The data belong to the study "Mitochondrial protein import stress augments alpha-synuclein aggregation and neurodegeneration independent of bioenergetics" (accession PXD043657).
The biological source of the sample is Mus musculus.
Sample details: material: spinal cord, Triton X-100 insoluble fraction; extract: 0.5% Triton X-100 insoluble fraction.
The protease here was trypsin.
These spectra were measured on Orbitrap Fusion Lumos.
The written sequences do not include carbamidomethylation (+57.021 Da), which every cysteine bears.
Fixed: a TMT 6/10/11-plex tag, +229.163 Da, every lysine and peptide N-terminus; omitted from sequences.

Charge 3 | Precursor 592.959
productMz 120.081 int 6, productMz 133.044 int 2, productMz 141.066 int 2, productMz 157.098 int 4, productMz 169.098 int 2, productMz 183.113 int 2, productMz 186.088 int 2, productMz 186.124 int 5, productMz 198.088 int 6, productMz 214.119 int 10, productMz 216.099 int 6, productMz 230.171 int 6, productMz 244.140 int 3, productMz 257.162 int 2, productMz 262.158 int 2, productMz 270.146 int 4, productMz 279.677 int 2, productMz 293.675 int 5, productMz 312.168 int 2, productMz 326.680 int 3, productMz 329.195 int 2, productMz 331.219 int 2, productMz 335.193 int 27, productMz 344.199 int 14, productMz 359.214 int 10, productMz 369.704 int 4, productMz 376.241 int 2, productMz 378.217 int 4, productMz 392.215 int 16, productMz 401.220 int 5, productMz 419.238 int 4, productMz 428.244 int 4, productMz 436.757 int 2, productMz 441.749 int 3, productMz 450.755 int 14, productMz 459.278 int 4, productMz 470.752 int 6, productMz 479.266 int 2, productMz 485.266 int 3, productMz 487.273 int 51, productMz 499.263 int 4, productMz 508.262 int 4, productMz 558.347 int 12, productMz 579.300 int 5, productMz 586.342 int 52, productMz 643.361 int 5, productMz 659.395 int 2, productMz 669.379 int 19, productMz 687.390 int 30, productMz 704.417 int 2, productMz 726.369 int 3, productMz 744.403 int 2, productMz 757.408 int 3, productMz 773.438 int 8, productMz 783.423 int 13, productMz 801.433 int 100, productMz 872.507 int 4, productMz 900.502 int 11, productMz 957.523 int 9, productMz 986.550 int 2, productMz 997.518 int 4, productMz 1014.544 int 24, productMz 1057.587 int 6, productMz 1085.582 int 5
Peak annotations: y3 +PGR (329.195); y6 +SNL (643.361); y7 +T (744.403); b2 +YD (508.262); b3 +A (579.300); b4 +F (726.369); y3-NH3 (312.168); F immonium (120.081); C(cam) immonium (133.044); whole tag (230.171)
Interpretation: YDAFCFTSNLPGR - high, 90%
Source protein: Hyaluronan and proteoglycan link protein 4 (Hapln4, Q80WM4) | Species: Mus musculus | Measured neutral mass: 1775.855 Da